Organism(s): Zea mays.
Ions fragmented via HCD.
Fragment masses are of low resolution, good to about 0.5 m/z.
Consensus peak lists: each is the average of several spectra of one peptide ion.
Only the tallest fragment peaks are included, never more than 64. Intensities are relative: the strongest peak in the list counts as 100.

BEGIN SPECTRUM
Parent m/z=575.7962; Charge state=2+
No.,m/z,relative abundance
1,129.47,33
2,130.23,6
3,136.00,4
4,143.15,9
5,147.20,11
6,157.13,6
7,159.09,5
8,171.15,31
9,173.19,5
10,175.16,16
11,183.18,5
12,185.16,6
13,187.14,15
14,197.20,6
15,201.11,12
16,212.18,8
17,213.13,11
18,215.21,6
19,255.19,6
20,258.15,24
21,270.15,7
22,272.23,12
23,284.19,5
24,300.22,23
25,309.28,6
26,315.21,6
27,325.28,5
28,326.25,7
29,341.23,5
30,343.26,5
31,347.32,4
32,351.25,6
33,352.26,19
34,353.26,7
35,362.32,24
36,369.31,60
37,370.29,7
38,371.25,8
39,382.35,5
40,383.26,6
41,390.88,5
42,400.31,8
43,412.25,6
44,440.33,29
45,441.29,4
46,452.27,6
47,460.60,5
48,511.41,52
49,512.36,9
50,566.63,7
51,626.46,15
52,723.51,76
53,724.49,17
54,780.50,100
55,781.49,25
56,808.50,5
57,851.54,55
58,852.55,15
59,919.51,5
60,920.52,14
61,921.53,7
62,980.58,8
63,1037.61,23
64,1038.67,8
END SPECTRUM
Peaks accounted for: 143.15 is a2; 157.13 is y1-H2O; 171.15 is b2; 175.16 is y1; 255.19 is y2-NH3; 272.23 is y2 or a3; 300.22 is b3; 343.26 is a4; 351.25 is y3-H2O; 352.26 is y3-NH3; 362.32 is y7^2+; 369.31 is y3; 370.29 is y3 isotope; 371.25 is b4; 390.88 is y8^2+; 400.31 is a5; 440.33 is y4; 441.29 is y4 isotope; 511.41 is y5; 512.36 is y5 isotope; 626.46 is y6; 723.51 is y7; 724.49 is y7 isotope; 780.50 is y8; 781.49 is y8 isotope; 851.54 is y9; 852.55 is y9 isotope; 980.58 is y10; 1037.61 is y11; 1038.67 is y11 isotope
Peptide: LGEAGPDAAPPR, 99%
Monoisotopic mass: 1149.5778 Da
Intensity explained: 71%